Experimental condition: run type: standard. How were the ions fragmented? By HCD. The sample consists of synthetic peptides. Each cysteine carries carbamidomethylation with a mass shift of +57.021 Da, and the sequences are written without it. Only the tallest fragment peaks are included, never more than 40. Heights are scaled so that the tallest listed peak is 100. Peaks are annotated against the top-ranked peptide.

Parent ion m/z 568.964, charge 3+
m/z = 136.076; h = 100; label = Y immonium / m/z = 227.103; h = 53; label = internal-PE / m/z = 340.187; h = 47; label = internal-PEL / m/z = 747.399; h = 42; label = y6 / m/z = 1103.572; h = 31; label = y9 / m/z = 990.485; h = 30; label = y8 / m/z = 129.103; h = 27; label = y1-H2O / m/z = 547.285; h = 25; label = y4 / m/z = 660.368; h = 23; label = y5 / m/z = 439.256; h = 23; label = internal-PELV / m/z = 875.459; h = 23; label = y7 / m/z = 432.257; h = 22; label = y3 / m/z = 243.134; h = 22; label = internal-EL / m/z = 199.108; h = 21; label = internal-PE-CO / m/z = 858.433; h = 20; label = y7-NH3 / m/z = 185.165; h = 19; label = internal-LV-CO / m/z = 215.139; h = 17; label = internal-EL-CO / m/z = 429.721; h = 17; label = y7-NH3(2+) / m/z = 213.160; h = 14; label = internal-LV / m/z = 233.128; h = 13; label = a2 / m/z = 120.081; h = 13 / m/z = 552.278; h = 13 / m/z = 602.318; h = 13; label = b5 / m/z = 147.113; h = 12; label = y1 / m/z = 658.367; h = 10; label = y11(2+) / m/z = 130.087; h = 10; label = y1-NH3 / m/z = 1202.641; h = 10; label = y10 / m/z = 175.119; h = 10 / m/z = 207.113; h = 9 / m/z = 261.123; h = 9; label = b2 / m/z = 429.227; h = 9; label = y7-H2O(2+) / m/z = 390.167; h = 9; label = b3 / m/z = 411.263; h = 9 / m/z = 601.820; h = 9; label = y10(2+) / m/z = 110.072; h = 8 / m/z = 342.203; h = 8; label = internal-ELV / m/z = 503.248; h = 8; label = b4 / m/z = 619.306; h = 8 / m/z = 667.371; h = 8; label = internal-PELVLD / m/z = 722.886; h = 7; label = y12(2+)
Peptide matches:
1) YPELVLDQSLDREK	99%
Elemental formula: C75H121N19O26
Share of listed intensity explained: 91%
Backbone bonds with an ion: 11 of 13
Observed mass: 1703.870 Da
Order not shown by the fragments: Y1-P2, R12-E13